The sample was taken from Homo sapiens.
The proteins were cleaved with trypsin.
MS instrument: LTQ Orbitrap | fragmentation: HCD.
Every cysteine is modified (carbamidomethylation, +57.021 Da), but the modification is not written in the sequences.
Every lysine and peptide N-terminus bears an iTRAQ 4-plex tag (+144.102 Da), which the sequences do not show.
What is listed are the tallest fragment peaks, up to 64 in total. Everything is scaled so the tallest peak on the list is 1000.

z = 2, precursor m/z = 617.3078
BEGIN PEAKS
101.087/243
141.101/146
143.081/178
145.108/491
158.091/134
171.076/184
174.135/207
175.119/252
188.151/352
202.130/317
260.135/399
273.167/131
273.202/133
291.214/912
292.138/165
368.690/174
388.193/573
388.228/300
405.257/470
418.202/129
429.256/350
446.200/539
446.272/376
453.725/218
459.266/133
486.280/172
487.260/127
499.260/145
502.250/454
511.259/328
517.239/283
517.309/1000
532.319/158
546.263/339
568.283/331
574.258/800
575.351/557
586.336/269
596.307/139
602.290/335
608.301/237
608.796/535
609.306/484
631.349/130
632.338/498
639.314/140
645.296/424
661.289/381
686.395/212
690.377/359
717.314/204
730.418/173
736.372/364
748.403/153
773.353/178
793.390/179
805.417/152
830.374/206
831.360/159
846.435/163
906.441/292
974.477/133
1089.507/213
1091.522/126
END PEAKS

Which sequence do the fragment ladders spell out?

With m/z 617.3078 and charge 2+, the precursor has a neutral mass of 1232.601 Da.

y ladder as read from the C-terminus, with water plus a proton (19.018) as the base:
y1 175.119: +156.101 = R
y(n) 446.272: +271.153 = residues left unassigned
y(n) 517.309: +71.037 = A
y(n) 632.338: +115.029 = perhaps D
y(n) 846.435: +214.097 = a mass that would fit D + V
From the last y ion up to MH+: 387.17 = a mass that would fit D + Q, or E + N, after taking off the terminal +144.10

b series, N-terminal end first, starting from the mass of a proton (1.007):
b1 273.167: +272.160 = Q with the terminal +144.10
b2 388.193: +115.026 = D
b3 487.260: +99.067 = V
b4 602.290: +115.030 = D
b5 717.314: +115.024 = perhaps D

These singly charged ions give only part of the sequence: QDVD<115.024>A<271.153>R.

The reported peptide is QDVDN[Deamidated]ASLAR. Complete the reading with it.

115.024 Da is N[Deamidated], whose residues add up to 115.027.
271.153 Da is SLA, whose residues add up to 271.153.
The peptide's calculated mass is 1232.612 Da.

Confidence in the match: 90%
Assignments:
- 517.309: y5
- 388.193: b2
- 608.796: parent-NH3^2+
- 632.338: y6
- 145.108: cleaved tag
- 446.272: y4
- 602.290: b4
- 175.119: y1
- 608.301: parent-H2O^2+
- 717.314: b5
- 846.435: y8
- 158.091: y1-NH3
- 459.266: a3
- 273.167: b1
- 487.260: b3